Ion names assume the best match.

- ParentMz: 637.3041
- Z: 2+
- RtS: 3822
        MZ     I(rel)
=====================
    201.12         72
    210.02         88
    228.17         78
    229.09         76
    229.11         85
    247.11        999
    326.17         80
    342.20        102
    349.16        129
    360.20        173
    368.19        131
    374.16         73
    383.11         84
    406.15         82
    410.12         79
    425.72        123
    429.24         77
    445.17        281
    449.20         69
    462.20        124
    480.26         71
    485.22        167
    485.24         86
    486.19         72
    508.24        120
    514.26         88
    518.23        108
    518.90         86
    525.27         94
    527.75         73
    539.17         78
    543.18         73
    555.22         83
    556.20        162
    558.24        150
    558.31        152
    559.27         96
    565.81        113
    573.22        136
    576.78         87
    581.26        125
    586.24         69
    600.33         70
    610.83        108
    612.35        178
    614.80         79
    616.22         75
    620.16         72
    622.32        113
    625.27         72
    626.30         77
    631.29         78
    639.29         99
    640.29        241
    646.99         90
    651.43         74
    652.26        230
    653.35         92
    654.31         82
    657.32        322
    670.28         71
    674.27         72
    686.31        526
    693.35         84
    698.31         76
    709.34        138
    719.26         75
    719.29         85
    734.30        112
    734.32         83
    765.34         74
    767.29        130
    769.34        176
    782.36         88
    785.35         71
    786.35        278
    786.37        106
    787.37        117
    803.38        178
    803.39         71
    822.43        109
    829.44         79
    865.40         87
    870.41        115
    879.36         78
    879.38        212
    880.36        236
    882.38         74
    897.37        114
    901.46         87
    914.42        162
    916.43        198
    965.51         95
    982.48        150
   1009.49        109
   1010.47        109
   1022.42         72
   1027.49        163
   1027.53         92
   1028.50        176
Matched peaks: 247.11: y2 | 360.20: y3 | 342.20: b3 | 429.24: b4 | 657.32: b6 | 786.37: b7 | 914.42: b8 | 1027.49: b9 | 525.27: b5-18 | 640.29: b6-17 | 769.34: b7-17 | 1009.49: b9-18 | 1010.47: b9-17 | 201.12: a2 | 445.17: internal SNNE | 486.19: internal NNEQ | 1028.50: b9+i
Proposed peptide: DLISNNEQLPM - confident
PTMs: none | Chemical formula: C53H88N14O20S | Calculated monoisotopic mass: 1272.6020 Da | Cleavages seen: 6 of 10 | Source protein: HLA class II histocompatibility antigen gamma chain (CD74, P04233) | Location: 22-32 | Neutral mass: 1272.594 Da | Stretches of unproven order: D1-I3, P10-M11

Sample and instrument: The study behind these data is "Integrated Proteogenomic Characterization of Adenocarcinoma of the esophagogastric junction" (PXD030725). The sample is from Homo sapiens. Proteomic and phosphoproteomic profiling of esophagogastric junction adenocarcinoma tumors and paired normal adjacent tissues from patients. The design supports tumor versus normal adjacent tissue comparisons and comparison of proteomic subtypes among tumors. Conditions of this sample: material: esophagogastric junction tissue. Proteins were subjected to digestion with trypsin. Recorded on autoflex.